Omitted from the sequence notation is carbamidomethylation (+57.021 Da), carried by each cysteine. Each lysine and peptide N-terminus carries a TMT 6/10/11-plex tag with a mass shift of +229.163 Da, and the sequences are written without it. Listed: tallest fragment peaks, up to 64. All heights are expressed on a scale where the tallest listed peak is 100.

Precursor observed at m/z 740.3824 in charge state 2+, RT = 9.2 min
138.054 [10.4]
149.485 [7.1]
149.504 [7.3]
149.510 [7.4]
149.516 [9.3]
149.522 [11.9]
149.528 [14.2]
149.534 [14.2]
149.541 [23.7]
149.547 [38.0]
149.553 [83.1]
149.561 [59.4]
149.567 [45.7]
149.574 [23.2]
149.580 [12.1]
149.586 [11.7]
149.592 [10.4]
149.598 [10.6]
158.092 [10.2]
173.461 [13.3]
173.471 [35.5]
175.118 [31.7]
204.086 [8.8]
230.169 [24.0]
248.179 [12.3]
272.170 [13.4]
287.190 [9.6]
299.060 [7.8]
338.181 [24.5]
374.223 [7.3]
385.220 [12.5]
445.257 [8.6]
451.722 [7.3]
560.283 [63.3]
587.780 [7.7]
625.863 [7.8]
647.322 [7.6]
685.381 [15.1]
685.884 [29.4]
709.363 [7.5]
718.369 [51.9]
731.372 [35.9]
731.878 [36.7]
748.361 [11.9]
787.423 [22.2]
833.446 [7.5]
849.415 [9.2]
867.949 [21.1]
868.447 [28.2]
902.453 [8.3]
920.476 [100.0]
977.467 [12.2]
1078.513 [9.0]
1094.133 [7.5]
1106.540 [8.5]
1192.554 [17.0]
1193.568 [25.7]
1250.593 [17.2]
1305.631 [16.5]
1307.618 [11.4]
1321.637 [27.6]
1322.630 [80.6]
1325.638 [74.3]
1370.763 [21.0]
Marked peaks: 158.092 [y(1)-NH3]; 175.118 [y(1)]; 230.169 [whole tag]; 287.190 [b(1)]; 374.223 [b(2)]; 385.220 [y(4)-NH3]; 445.257 [b(3)]; 560.283 [b(4)]; 647.322 [b(5)]; 731.372 [precursor-H2O++]; 731.878 [precursor-NH3++]; 748.361 [b(6)]; 833.446 [y(9)]; 849.415 [b(7)]; 920.476 [y(10)]; 977.467 [b(9)]; 1078.513 [b(10)]; 1106.540 [y(12)]; 1192.554 [b(12)]; 1193.568 [y(13)]; 1305.631 [b(13)]
Best candidate: GSADSTTAGTGGLR - 99%
PTMs: only the fixed ones
Formula: C56[13C]4H103N18[15N]O24
Theoretical neutral mass: 1478.7528 Da
Mass error: -1.7 ppm
Intensity explained: 33%
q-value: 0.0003
From protein: SH3 domain-containing protein (CTHT_0060360, G0SF06)
Protein positions: 222-235
Observed mass: 1478.750 Da
Residues the ladder does not order: A8-G9

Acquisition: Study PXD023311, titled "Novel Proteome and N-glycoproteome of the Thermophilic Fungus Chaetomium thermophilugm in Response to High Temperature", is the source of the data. Organism(s): Thermochaetoides thermophila. Sample conditions: strain: CGMCC 3.17990; material: mycelium; medium: CCM medium; time: 3 days growth; temperature: 30, 50 and 55 °C mixed in one TMT set; fraction: 11. The enzyme used for digestion was trypsin. Instrument used: Q Exactive Plus. Fragmentation used: HCD.